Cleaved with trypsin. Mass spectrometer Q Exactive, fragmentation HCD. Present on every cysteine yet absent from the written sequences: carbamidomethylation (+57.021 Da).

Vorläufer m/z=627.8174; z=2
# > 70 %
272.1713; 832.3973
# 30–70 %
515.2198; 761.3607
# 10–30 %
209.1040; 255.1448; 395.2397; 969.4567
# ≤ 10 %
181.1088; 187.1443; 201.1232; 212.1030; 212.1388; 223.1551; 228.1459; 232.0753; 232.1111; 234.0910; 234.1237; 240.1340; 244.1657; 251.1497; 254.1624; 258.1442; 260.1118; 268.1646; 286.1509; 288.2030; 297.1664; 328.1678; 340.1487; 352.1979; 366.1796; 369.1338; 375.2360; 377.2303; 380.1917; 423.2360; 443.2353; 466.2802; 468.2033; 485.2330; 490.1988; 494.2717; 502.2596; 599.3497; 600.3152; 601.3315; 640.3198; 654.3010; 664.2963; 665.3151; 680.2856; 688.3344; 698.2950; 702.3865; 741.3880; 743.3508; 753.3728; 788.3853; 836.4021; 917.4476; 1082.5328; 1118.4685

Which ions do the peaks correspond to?
272.1713 = y2 +PR; 502.2596 = y4 +TE; 601.3315 = y5 +V; 761.3607 = y6 +C; 832.3973 = y7 +A; 969.4567 = y8 +H; 485.2330 = y8(2+); 1082.5328 = y9 +L; 423.2360 = b4; 494.2717 = b5 +A; 654.3010 = b6 +C; 753.3728 = b7 +V; 254.1624 = y2-H2O; 255.1448 = y2-NH3; 743.3508 = y6-H2O; 268.1646 = b3-H2O; 836.4021 = b8-H2O; 395.2397 = a4; 466.2802 = a5; 181.1088 = int HA-CO; 201.1232 = int VT; 209.1040 = int HA; 223.1551 = int LH-CO; 232.0753 = int AC; 251.1497 = int LH; 352.1979 = int TLH; 369.1338 = int HAC; 468.2033 = int HACV; 490.1988 = int CVTE

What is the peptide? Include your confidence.
ATLHACVTEPR
Estimated probability: 99%
Alternatives: nothing close

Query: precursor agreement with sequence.
Using the theoretical m/z of 627.8166, one obtains an error of +1.3 ppm.

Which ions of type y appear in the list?
y2, y4, y5, y6, y7, y8 and y9.